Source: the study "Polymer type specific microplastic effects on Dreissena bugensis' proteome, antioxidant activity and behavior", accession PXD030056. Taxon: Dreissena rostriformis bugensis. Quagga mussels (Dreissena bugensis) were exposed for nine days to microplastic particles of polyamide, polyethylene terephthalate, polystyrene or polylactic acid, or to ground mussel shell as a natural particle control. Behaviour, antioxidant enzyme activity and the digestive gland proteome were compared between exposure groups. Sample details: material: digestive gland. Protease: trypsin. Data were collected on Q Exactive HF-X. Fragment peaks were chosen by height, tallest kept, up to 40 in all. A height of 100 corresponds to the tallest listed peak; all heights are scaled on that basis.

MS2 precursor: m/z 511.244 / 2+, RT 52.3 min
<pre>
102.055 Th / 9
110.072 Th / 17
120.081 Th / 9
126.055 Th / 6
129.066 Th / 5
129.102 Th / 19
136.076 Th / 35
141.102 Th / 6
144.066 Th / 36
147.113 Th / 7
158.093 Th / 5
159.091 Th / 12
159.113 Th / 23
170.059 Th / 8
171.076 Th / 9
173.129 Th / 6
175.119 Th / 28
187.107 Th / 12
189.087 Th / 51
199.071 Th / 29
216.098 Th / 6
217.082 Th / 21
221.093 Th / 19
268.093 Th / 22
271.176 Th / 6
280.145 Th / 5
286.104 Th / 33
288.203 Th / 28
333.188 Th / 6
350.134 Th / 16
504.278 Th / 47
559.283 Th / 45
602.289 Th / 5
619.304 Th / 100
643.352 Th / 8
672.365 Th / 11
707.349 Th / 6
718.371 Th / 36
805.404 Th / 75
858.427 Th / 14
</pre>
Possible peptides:
* DTSVDSELR (0.99)
Molecular formula: C40H68N12O19
Calculated mass: 1020.4724 Da
Protein: Vitellogenin domain-containing protein (DPMN_105049, A0A9D4HE65)
Protein positions: 10-18
Assigned peaks: 102.055 = imm(E); 158.093 = y1-NH3; 159.113 = SV-CO internal; 175.119 = y1; 187.107 = SV internal; 189.087 = a2; 199.071 = b2-H2O; 217.082 = b2; 271.176 = y2-NH3; 286.104 = b3-H2O; 288.203 = y2; 504.278 = y4; 619.304 = y5; 718.371 = y6; 805.404 = y7